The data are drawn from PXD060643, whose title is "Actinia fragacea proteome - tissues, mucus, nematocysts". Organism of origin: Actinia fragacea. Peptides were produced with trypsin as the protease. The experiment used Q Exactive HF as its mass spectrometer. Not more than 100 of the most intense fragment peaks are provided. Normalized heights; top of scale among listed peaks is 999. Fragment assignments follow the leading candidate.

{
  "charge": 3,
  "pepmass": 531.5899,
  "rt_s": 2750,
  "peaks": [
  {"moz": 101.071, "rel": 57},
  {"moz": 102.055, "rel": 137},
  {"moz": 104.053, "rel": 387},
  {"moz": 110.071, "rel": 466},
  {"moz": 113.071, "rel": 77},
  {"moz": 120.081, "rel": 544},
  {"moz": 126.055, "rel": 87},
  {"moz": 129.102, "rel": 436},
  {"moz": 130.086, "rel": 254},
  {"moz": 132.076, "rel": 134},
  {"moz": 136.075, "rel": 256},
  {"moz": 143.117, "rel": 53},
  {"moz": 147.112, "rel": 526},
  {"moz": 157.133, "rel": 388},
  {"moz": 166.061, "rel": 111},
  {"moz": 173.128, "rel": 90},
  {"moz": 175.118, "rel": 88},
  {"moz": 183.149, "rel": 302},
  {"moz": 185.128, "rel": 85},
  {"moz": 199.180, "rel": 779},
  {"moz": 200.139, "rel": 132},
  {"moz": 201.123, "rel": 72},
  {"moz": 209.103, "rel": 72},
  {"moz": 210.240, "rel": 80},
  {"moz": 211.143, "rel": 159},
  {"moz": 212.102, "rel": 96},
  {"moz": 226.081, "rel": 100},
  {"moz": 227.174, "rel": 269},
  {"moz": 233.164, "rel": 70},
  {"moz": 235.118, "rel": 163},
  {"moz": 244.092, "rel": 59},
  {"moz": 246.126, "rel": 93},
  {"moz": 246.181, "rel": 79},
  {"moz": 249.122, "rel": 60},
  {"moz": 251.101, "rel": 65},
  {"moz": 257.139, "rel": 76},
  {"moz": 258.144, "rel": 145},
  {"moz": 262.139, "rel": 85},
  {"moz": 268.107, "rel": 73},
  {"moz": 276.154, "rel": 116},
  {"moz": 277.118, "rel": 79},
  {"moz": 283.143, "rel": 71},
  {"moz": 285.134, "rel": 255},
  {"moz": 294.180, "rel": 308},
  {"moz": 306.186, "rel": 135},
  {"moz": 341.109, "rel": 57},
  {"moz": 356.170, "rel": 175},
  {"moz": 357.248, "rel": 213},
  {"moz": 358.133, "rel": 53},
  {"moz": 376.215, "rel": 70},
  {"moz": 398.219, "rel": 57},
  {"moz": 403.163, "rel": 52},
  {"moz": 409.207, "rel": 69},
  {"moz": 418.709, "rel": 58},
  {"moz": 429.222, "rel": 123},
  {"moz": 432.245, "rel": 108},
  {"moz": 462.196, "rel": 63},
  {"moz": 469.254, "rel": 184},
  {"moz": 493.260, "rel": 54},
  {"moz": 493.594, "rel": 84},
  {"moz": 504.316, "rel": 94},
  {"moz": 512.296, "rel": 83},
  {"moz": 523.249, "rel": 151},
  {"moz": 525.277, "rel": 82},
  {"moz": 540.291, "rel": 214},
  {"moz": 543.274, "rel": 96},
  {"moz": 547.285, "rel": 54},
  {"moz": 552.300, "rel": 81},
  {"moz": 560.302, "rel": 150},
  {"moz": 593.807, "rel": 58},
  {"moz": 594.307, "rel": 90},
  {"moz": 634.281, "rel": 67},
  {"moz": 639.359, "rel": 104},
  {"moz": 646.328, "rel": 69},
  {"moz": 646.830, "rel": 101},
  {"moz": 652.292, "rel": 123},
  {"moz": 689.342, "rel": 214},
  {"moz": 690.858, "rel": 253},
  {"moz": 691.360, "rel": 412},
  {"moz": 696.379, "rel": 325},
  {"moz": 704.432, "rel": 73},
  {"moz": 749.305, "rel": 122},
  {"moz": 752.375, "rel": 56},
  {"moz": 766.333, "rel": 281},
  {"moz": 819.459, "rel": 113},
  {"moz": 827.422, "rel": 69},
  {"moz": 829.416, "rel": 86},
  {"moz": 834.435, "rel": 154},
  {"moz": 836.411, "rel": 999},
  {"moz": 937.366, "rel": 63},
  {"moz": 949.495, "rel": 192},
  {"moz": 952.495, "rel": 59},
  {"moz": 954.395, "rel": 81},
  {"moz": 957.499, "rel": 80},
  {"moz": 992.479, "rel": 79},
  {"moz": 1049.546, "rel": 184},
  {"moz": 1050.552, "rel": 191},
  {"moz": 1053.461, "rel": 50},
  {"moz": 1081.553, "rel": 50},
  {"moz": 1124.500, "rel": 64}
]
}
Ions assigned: 120.08 -> F immonium, 147.11 -> y1, 110.07 -> H immonium, 129.10 -> y1-H2O, 157.13 -> a2, 104.05 -> M immonium, 696.38 -> b7, 294.18 -> y2, 766.33 -> y6, 130.09 -> y1-NH3, 540.29 -> b5, 469.25 -> b4, 356.17 -> internal FHA, 523.25 -> y4, 102.06 -> E immonium, 652.29 -> y5, 749.31 -> y6-NH3, 639.36 -> b6, 185.13 -> b2, 512.30 -> a5, 954.40 -> y8, 827.42 -> b8, 409.21 -> y3, 634.28 -> y5-H2O, 1124.50 -> y10, 937.37 -> y8-NH3, 398.22 -> internal LFH, 358.13 -> internal NEN, 1053.46 -> y9
Putative IDs:
1) ALFHAVGMNENDFK (almost certain)
Modifications: none
Calculated mass: 1591.7453 Da
Precursor error: +1.6 ppm
Explained intensity: 38%
Cleavages seen: 11 of 13
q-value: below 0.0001